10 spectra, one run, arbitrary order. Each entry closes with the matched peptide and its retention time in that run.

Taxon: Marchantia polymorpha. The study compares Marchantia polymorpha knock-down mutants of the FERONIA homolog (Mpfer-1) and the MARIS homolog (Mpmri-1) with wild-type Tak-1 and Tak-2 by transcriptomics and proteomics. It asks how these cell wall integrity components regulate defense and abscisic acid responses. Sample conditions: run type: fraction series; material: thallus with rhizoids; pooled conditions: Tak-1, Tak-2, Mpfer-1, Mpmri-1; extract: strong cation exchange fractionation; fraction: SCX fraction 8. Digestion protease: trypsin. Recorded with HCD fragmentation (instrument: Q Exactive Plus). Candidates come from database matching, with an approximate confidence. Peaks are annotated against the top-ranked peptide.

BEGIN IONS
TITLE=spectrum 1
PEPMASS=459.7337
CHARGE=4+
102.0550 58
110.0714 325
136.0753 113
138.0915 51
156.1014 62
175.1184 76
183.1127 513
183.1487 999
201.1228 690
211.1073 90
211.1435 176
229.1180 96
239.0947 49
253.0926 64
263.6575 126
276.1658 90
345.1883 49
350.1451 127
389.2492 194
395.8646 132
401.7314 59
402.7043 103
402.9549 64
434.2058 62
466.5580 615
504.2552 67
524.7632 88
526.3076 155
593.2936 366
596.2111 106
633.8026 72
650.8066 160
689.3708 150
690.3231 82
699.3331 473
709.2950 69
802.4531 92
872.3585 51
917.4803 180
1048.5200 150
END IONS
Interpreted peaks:
| m/z | ion |
|---|---|
| 102.0550 | a1+ |
| 110.0714 | H immonium |
| 136.0753 | Y immonium |
| 175.1184 | y1+ |
| 183.1487 | internal-PI-CO |
| 201.1228 | a2+ |
| 211.1073 | b2-H2O+ |
| 211.1435 | internal-PI |
| 229.1180 | b2+ |
| 253.0926 | internal-DH |
| 263.6575 | y4++ |
| 276.1658 | y2+ |
| 345.1883 | y5++ |
| 350.1451 | internal-PDH |
| 389.2492 | y3+ |
| 395.8646 | y9+++ |
| 401.7314 | y6++ |
| 402.7043 | y13++++ |
| 402.9549 | y13++++ 13C |
| 434.2058 | y10+++ |
| 466.5580 | y11+++ |
| 504.2552 | y12+++ |
| 524.7632 | y8++ |
| 526.3076 | y4+ |
| 593.2936 | y9++ |
| 596.2111 | internal-PDHMD |
| 650.8066 | y10++ |
| 689.3708 | y5+ |
| 690.3231 | y11-H2O++ |
| 699.3331 | y11++ |
| 709.2950 | internal-PDHMDI |
| 802.4531 | y6+ |
| 917.4803 | y7+ |
| 1048.5200 | y8+ |
Top candidate: EVPIPDHMDIYHLTR
P(correct): 0.99
RT (min): 78.0

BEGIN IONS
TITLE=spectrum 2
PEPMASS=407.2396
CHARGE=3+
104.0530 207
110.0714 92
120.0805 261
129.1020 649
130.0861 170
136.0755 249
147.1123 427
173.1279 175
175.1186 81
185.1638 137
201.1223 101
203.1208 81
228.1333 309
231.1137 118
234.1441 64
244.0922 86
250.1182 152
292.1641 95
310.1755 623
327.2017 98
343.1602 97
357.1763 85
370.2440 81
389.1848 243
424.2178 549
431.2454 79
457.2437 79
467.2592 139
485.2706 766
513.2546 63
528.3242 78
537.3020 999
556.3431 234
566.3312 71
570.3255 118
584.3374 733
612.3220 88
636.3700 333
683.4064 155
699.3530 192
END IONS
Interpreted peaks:
| m/z | ion |
|---|---|
| 129.1020 | y1-H2O+ |
| 130.0861 | y1-NH3+ |
| 136.0755 | Y immonium |
| 147.1123 | y1+ |
| 228.1333 | internal-IN |
| 244.0922 | internal-GAD |
| 292.1641 | y2-H2O+ |
| 310.1755 | y2+ |
| 327.2017 | internal-VIN |
| 343.1602 | internal-GADV |
| 357.1763 | internal-LGAD |
| 370.2440 | b4+ |
| 424.2178 | y3+ |
| 467.2592 | b5-H2O+ |
| 485.2706 | b5+ |
| 537.3020 | y4+ |
| 556.3431 | a6+ |
| 566.3312 | b6-H2O+ |
| 584.3374 | b6+ |
| 636.3700 | y5+ |
| 683.4064 | b7+ |
Top candidate: KLGADVVINYK
P(correct): 0.99
RT (min): 54.4

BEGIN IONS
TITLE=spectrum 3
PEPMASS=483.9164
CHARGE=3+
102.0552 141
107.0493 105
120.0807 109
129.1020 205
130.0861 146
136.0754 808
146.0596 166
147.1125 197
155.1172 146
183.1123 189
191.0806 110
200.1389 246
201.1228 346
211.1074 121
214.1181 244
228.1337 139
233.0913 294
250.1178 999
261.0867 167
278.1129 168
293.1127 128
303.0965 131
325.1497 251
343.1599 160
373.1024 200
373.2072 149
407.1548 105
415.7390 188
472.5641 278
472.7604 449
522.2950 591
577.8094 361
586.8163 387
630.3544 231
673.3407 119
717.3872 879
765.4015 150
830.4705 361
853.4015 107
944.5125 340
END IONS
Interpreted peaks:
| m/z | ion |
|---|---|
| 102.0552 | E immonium |
| 129.1020 | y1-H2O+ |
| 130.0861 | y1-NH3+ |
| 136.0754 | Y immonium |
| 147.1125 | y1+ |
| 183.1123 | internal-LS-H2O |
| 200.1389 | internal-NL-CO |
| 201.1228 | internal-LS |
| 214.1181 | internal-VN |
| 228.1337 | internal-NL |
| 250.1178 | a2+ |
| 261.0867 | b2-NH3+ |
| 278.1129 | b2+ |
| 293.1127 | internal-YE |
| 325.1497 | internal-EVN-H2O |
| 343.1599 | internal-EVN |
| 373.2072 | y3+ |
| 407.1548 | b3+ |
| 415.7390 | y7++ |
| 472.7604 | y8++ |
| 522.2950 | y9++ |
| 577.8094 | y10-H2O++ |
| 586.8163 | y10++ |
| 630.3544 | y5+ |
| 717.3872 | y6+ |
| 830.4705 | y7+ |
| 944.5125 | y8+ |
Top candidate: NYEVNLSTRPEK
P(correct): 0.99
RT (min): 44.0

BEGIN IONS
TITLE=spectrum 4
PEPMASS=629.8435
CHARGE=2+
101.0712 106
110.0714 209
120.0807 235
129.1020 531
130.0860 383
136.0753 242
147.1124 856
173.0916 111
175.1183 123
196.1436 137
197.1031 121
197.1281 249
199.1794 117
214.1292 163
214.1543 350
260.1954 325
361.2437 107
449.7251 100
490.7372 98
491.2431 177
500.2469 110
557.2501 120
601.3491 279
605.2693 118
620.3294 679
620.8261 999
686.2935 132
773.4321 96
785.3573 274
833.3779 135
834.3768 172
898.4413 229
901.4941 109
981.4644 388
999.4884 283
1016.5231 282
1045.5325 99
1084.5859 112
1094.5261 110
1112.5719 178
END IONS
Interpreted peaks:
| m/z | ion |
|---|---|
| 129.1020 | y1-H2O+ |
| 130.0860 | y1-NH3+ |
| 147.1124 | y1+ |
| 197.1031 | b2-NH3+ |
| 214.1292 | b2+ |
| 260.1954 | y2+ |
| 361.2437 | y3+ |
| 449.7251 | b8++ |
| 491.2431 | b9-H2O++ |
| 500.2469 | b9++ |
| 557.2501 | b5+ |
| 686.2935 | b6+ |
| 785.3573 | b7+ |
| 898.4413 | b8+ |
| 999.4884 | b9+ |
| 1112.5719 | b10+ |
Top candidate: GRPMDEVLTIK
P(correct): 0.99
RT (min): 60.2

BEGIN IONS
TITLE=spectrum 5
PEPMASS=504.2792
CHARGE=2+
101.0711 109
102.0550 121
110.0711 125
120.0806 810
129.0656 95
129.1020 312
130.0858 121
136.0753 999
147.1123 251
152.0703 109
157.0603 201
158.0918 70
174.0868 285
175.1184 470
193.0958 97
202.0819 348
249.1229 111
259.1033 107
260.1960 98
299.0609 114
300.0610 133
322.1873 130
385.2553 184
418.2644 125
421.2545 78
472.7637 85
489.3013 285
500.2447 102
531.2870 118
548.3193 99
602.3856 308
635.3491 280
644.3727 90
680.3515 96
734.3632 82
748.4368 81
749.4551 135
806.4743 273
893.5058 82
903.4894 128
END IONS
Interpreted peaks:
| m/z | ion |
|---|---|
| 120.0806 | F immonium |
| 129.1020 | y1-H2O+ |
| 130.0858 | y1-NH3+ |
| 147.1123 | y1+ |
| 174.0868 | a2+ |
| 202.0819 | b2+ |
| 259.1033 | b3+ |
| 260.1960 | y2+ |
| 418.2644 | y4+ |
| 489.3013 | y5+ |
| 602.3856 | y6+ |
| 749.4551 | y7+ |
| 806.4743 | y8+ |
| 893.5058 | y9+ |
Top candidate: NSGFLASAIK
P(correct): 0.99
Likely interfering peptide: KDANAYTLSYPIR, 3+, precursor 504.60. Ions: y1+ 175.1184, y3+ 385.2553, b5+ 500.2447, y4+ 548.3193, y5+ 635.3491, y6+ 748.4368
RT (min): 61.3

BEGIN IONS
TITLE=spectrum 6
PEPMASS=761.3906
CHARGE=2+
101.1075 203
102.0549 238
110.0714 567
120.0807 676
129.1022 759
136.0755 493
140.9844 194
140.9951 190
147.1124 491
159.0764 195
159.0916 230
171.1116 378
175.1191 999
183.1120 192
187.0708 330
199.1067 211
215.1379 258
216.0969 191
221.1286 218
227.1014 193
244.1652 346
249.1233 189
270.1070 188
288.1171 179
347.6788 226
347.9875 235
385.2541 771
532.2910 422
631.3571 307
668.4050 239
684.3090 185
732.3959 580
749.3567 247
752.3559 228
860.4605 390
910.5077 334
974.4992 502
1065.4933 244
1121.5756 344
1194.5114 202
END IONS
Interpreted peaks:
| m/z | ion |
|---|---|
| 102.0549 | E immonium |
| 120.0807 | F immonium |
| 171.1116 | b2+ |
| 175.1191 | y1+ |
| 270.1070 | internal-GET-H2O |
| 288.1171 | internal-GET |
| 385.2541 | y3+ |
| 532.2910 | y4+ |
| 631.3571 | y5+ |
| 668.4050 | y6-CH4SO+ |
| 732.3959 | y6+ |
| 860.4605 | y7+ |
| 910.5077 | y8-CH4SO+ |
| 974.4992 | y8+ |
| 1121.5756 | y9+ |
Top candidate: LGETFNQTVM(ox)PLR
P(correct): 0.99
RT (min): 69.1

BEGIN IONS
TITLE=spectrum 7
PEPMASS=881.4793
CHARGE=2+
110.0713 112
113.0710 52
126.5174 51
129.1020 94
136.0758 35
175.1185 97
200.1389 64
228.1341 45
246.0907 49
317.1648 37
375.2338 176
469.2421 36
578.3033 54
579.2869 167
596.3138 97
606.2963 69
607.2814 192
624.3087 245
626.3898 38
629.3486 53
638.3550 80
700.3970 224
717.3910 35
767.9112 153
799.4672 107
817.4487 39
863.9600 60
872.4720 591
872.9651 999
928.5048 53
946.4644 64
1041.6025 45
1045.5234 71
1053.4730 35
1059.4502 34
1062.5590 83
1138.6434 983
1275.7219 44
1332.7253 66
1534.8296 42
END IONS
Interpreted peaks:
| m/z | ion |
|---|---|
| 110.0713 | H immonium |
| 175.1185 | y1+ |
| 200.1389 | a2+ |
| 228.1341 | b2+ |
| 375.2338 | y3+ |
| 469.2421 | b5-H2O+ |
| 596.3138 | a6+ |
| 606.2963 | b6-H2O+ |
| 607.2814 | b6-NH3+ |
| 624.3087 | b6+ |
| 629.3486 | y11-H2O++ |
| 638.3550 | y11++ |
| 700.3970 | y6+ |
| 717.3910 | y13++ |
| 767.9112 | y14++ |
| 799.4672 | y7+ |
| 817.4487 | y15++ |
| 872.4720 | precursor-H2O++ |
| 872.9651 | precursor-NH3++ |
| 928.5048 | y8+ |
| 946.4644 | b9-NH3+ |
| 1041.6025 | y9+ |
| 1045.5234 | b10-NH3+ |
| 1062.5590 | b10+ |
| 1138.6434 | y10+ |
| 1332.7253 | y12+ |
| 1534.8296 | y14+ |
Top candidate: QVTTGHPLEVPIDISR
P(correct): 0.99
RT (min): 74.2

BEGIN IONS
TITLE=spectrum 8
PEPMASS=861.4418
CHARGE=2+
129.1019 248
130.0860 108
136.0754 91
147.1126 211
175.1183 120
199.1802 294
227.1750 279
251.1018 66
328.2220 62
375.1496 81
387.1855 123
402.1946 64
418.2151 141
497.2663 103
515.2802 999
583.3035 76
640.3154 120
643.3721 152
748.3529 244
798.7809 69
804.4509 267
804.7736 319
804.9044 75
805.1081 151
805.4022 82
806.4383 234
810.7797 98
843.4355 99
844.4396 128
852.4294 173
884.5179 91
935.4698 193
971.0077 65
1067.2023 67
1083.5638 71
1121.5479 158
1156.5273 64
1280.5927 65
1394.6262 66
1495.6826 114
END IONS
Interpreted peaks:
| m/z | ion |
|---|---|
| 129.1019 | y1-H2O+ |
| 130.0860 | y1-NH3+ |
| 136.0754 | Y immonium |
| 147.1126 | y1+ |
| 199.1802 | a2+ |
| 227.1750 | b2+ |
| 328.2220 | b3+ |
| 375.1496 | internal-TDGT |
| 387.1855 | internal-LTDG |
| 497.2663 | y5-H2O+ |
| 515.2802 | y5+ |
| 583.3035 | b6-H2O+ |
| 640.3154 | y11++ |
| 643.3721 | y6+ |
| 748.3529 | y13++ |
| 804.9044 | y14++ |
| 805.4022 | y14++ 13C |
| 806.4383 | y7+ |
| 852.4294 | precursor-H2O++ |
| 935.4698 | y8+ |
| 1121.5479 | y9+ |
| 1495.6826 | y13+ |
Top candidate: LLTDGTWEYKPPSSK
P(correct): 0.99
RT (min): 68.7

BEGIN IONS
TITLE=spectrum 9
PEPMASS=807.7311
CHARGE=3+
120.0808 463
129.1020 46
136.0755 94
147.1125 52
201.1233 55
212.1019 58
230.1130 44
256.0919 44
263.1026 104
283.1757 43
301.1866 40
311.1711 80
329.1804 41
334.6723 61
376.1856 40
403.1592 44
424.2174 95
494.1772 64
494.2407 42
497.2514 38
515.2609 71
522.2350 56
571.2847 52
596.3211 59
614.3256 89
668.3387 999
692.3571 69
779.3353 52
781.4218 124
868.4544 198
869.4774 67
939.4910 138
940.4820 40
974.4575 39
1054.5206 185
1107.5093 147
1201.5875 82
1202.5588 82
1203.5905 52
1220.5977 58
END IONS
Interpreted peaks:
| m/z | ion |
|---|---|
| 120.0808 | F immonium |
| 129.1020 | y1-H2O+ |
| 136.0755 | Y immonium |
| 147.1125 | y1+ |
| 201.1233 | internal-TV |
| 212.1019 | b3-H2O+ |
| 230.1130 | b3+ |
| 263.1026 | internal-FD |
| 301.1866 | a4+ |
| 311.1711 | b4-H2O+ |
| 329.1804 | b4+ |
| 334.6723 | y6++ |
| 376.1856 | internal-DIF |
| 424.2174 | y4+ |
| 497.2514 | b5-H2O+ |
| 515.2609 | b5+ |
| 522.2350 | internal-PFGGY |
| 571.2847 | y5+ |
| 596.3211 | b6-H2O+ |
| 614.3256 | b6+ |
| 668.3387 | y6+ |
| 781.4218 | y7+ |
| 868.4544 | y8+ |
| 939.4910 | y9+ |
| 1054.5206 | y10+ |
| 1107.5093 | b10+ |
| 1201.5875 | y11+ |
| 1220.5977 | b11+ |
Top candidate: AGTVWVNTYDIFDASIPFGGYK
P(correct): 0.99
RT (min): 97.6

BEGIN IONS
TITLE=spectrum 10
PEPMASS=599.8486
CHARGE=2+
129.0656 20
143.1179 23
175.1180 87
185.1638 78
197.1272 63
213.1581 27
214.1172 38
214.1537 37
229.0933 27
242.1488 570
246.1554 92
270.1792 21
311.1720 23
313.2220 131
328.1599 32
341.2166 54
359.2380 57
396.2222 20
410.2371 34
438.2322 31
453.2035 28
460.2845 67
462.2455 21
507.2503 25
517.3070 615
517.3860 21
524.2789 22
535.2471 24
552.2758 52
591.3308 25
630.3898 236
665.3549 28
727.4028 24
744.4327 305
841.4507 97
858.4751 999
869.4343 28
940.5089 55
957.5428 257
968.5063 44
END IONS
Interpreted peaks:
| m/z | ion |
|---|---|
| 129.0656 | b2+ |
| 175.1180 | y1+ |
| 185.1638 | internal-LV-CO |
| 213.1581 | internal-LV |
| 214.1172 | internal-VN |
| 214.1537 | a3+ |
| 229.0933 | internal-NN |
| 242.1488 | b3+ |
| 246.1554 | y2+ |
| 270.1792 | internal-GLV |
| 313.2220 | a4+ |
| 328.1599 | internal-VNN |
| 341.2166 | b4+ |
| 359.2380 | y3+ |
| 438.2322 | b5-NH3+ |
| 460.2845 | y4+ |
| 517.3070 | y5+ |
| 552.2758 | b6-NH3+ |
| 591.3308 | precursor-NH3++ |
| 630.3898 | y6+ |
| 665.3549 | b7-NH3+ |
| 727.4028 | y7-NH3+ |
| 744.4327 | y7+ |
| 841.4507 | y8-NH3+ |
| 858.4751 | y8+ |
| 940.5089 | y9-NH3+ |
| 957.5428 | y9+ |
Top candidate: AGLVNNLGTIAR
P(correct): 0.99
RT (min): 68.4